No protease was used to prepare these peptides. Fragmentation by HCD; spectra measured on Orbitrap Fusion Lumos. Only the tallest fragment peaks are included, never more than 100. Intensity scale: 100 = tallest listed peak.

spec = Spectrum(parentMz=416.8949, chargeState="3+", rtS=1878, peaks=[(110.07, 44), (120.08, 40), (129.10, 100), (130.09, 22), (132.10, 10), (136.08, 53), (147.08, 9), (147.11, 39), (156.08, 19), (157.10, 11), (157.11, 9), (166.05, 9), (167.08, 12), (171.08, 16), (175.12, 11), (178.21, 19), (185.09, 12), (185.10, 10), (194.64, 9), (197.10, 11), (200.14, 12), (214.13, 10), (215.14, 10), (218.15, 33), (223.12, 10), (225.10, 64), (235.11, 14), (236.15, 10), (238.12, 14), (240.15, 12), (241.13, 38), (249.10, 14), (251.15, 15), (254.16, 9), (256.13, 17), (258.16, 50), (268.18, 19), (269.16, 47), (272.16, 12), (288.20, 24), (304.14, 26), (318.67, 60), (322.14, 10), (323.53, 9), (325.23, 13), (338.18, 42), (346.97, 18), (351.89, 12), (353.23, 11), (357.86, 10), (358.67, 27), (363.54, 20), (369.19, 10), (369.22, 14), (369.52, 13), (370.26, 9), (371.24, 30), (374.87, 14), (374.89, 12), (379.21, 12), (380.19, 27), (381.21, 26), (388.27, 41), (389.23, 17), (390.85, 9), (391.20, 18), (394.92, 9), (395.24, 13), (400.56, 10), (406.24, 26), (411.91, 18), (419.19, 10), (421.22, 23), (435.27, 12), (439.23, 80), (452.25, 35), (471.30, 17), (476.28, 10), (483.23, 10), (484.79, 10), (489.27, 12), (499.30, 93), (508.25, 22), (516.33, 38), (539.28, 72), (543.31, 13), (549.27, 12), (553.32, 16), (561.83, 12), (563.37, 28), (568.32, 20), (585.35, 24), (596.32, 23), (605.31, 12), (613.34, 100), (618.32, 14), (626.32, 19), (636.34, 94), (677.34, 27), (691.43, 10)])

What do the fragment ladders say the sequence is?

At charge 3+, a precursor m/z of 416.8949 gives a neutral mass of 1247.663 Da.

y ladder (C-terminus first), start = water + proton (19.018):
y1 147.11: +128.09 = K
y2 218.15: +71.04 = A
y3 381.21: +163.06 = Y
y4 452.25: +71.04 = A
y5 539.28: +87.03 = S
y6 636.34: +97.06 = P
Spacing between the final y ion and MH+: 612.33 = residues not identified by this step

b series read N-terminus first; origin at a proton (1.007):
b2 258.16: +257.15 = a gap consistent with E + K, or R + T
b3 371.24: +113.08 = L/I
b4 499.30: +128.06 = Q
b5 613.34: +114.04 = N

These singly charged ions give only part of the sequence: (257.15 Da)LQNPSAYAK. Mass does not tell L from I, so L stands for either.

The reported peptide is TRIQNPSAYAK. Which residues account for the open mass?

257.15 = TR (calculated 257.149)
The peptide's calculated mass is 1247.662 Da.

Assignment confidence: 99%
Marked peaks:
  147.11 y1+
  218.15 y2+
  381.21 y3+
  452.25 y4+
  539.28 y5+
  636.34 y6+
  318.67 y6++
  258.16 b2+
  371.24 b3+
  499.30 b4+
  613.34 b5+
  129.10 y1-H2O+
  130.09 y1-NH3+
  200.14 y2-H2O+
  618.32 y6-H2O+
  240.15 b2-H2O+
  241.13 b2-NH3+
  353.23 b3-H2O+
  596.32 b5-NH3+
  471.30 a4+
  585.35 a5+
  238.12 internal-PSA-H2O
  256.13 internal-PSA
  322.14 internal-SAY
  419.19 internal-PSAY
  136.08 immonium Y